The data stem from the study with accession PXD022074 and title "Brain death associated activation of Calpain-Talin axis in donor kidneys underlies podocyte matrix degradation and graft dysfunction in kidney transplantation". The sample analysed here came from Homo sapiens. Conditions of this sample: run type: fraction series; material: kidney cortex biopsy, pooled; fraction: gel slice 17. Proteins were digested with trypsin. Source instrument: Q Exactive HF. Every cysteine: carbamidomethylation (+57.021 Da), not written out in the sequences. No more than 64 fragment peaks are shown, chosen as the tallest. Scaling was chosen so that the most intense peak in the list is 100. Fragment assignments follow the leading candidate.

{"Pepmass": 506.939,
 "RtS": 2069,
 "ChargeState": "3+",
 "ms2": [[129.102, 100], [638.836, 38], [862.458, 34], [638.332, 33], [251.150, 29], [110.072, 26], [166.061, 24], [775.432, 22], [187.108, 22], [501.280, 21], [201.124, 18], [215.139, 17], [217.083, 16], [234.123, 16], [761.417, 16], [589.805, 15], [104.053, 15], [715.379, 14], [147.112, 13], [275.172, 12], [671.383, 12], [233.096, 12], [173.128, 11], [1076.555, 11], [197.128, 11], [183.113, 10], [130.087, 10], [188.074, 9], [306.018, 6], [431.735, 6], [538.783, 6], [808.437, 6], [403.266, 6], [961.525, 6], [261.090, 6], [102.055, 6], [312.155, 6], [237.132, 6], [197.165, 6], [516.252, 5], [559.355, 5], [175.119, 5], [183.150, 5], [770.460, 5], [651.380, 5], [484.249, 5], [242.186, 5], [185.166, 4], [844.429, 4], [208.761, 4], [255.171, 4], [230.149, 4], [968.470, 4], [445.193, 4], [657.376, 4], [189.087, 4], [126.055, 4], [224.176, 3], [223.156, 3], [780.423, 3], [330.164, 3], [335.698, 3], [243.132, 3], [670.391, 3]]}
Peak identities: 147.112 -> y1, 275.172 -> y3, 403.266 -> y4, 559.355 -> y6, 775.432 -> y8, 862.458 -> y9, 431.735 -> y9²⁺, 961.525 -> y10, 1076.555 -> y11, 538.783 -> y11²⁺, 201.124 -> b2, 330.164 -> b3, 129.102 -> y1-H2O, 130.087 -> y1-NH3, 670.391 -> y7-H2O, 335.698 -> y7-H2O²⁺, 183.113 -> b2-H2O, 312.155 -> b3-H2O, 173.128 -> a2, 445.193 -> int(SEID), 102.055 -> imm E
Interpretation: LSEIDVSSEGVKGAK [0.99]
Molecular formula: C64H111N17O25 | Theoretical neutral mass: 1517.7937 Da | Share of listed intensity explained: 39% | Bond coverage: 10 of 14 | Protein match: EF-hand domain-containing protein D2 (EFHD2, Q96C19) | Residues: 177-191 | Taxon: Homo sapiens | Order taken from the database: L1-S2, S8-E9, G10-V11, G13-A14